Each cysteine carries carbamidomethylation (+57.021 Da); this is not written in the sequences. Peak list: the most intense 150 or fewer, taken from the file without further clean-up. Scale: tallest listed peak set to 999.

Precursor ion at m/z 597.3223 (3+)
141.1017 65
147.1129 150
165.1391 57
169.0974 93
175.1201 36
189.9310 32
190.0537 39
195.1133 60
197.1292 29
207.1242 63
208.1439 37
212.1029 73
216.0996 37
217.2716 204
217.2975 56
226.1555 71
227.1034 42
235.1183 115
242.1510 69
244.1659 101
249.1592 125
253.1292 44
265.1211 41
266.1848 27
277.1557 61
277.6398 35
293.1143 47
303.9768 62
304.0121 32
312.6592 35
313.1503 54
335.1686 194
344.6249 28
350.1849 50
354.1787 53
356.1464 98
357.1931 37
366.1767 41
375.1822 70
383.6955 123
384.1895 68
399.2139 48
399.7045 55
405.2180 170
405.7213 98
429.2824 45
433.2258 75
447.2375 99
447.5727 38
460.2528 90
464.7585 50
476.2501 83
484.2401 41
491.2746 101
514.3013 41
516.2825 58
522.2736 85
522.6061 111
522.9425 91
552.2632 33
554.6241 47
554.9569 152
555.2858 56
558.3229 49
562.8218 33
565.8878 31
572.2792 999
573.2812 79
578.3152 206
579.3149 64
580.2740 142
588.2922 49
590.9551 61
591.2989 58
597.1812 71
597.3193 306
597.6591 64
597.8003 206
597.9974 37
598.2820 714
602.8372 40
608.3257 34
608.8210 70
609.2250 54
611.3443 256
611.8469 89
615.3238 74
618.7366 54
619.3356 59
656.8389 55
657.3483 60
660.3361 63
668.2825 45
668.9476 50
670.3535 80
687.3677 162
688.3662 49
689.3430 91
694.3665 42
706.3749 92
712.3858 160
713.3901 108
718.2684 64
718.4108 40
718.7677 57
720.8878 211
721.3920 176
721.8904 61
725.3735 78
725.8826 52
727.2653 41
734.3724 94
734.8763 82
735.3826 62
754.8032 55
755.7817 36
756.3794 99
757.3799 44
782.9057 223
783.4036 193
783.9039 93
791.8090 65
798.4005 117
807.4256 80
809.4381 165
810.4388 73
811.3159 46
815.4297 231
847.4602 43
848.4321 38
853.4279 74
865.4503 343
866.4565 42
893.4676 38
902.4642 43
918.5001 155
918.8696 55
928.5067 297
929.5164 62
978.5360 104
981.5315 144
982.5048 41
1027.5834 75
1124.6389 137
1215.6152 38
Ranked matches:
  KPPPAPQQHPPPPAPHP | 85%
PTMs: none; Cleavages seen: 8 of 16; Protein: Cytoskeleton associated protein 4 (CKAP4, F1ME65); Species: Bos taurus; Measured neutral mass: 1788.945 Da; Specificity: one end was not made by the enzyme
Matched peaks:
mz,ion
208.14,b2-H2O
226.16,b2
235.12,y2-H2O
253.13,y2
350.18,y3
405.22,y8++
405.72,y8++ isotope
491.27,b9++
522.27,y15+++
522.61,y15+++ isotope
522.94,y15+++ 2nd isotope
554.62,y16+++
597.32,p+++
597.66,p+++ isotope
598.00,p+++ 2nd isotope
615.32,y6
712.39,y7
713.39,y7 isotope
720.89,b14++
721.39,b14++ isotope
721.89,b14++ 2nd isotope
734.37,y14++
734.88,y14++ isotope
735.38,y14++ 2nd isotope
782.91,y15++
783.40,y15++ isotope
783.90,y15++ 2nd isotope
809.44,y8
810.44,y8 isotope
981.53,b9

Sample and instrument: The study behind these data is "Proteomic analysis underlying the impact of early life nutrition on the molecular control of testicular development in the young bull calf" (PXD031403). This sample is of Bos taurus origin. Experimental condition: material: testes parenchyma. enzyme=trypsin. Setup: Q Exactive, HCD.